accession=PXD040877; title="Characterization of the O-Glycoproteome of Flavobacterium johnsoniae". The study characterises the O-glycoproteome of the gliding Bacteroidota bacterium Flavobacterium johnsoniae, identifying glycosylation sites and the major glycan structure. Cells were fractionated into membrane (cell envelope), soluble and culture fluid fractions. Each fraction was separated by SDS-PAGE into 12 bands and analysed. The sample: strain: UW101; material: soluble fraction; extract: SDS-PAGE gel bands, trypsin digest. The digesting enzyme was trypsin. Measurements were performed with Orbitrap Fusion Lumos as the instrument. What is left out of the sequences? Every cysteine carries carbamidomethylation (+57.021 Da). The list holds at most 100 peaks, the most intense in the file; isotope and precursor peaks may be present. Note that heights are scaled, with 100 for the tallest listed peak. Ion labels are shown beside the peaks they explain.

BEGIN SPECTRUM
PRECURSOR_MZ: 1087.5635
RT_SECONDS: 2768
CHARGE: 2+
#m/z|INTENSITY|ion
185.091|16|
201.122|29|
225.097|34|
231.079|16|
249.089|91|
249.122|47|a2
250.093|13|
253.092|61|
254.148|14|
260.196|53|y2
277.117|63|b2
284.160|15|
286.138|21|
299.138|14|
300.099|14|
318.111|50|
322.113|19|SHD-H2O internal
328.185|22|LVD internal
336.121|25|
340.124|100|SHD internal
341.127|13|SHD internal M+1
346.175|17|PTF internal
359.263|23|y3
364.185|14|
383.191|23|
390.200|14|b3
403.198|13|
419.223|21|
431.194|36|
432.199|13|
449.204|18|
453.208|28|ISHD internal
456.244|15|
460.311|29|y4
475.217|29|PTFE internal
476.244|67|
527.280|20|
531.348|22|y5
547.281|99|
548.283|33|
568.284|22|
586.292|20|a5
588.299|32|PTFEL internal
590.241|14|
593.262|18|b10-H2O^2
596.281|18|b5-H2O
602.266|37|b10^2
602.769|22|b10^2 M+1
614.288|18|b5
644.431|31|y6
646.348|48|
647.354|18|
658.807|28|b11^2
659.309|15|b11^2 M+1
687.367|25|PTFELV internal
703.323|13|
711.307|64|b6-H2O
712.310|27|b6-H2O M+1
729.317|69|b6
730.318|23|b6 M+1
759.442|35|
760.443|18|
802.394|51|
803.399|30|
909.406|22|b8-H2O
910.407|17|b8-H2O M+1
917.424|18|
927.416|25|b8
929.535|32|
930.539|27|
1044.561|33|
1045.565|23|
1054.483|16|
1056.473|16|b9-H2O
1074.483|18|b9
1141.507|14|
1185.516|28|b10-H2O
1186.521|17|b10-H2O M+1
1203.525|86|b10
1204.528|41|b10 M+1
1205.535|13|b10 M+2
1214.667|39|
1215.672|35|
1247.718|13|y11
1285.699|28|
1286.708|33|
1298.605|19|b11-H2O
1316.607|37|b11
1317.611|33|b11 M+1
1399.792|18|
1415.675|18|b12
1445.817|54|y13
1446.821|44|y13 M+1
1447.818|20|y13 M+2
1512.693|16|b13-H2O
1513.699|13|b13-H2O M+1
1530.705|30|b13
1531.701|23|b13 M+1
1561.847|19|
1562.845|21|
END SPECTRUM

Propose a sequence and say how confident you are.
- EFISHDPTFELVDLATVLK, probability 99%

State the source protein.
TraB/GumN family protein (Fjoh_2163, A5FHX9), residues 247 to 265.

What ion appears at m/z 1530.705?
You are looking at b13 at m/z 1530.705, which corresponds to the first 13 residues (EFISHDPTFELVD), charge 1+.

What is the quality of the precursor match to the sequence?
By calculation the m/z is 1087.5726, which means an error of -8.4 ppm.

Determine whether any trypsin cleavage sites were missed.
No site was missed.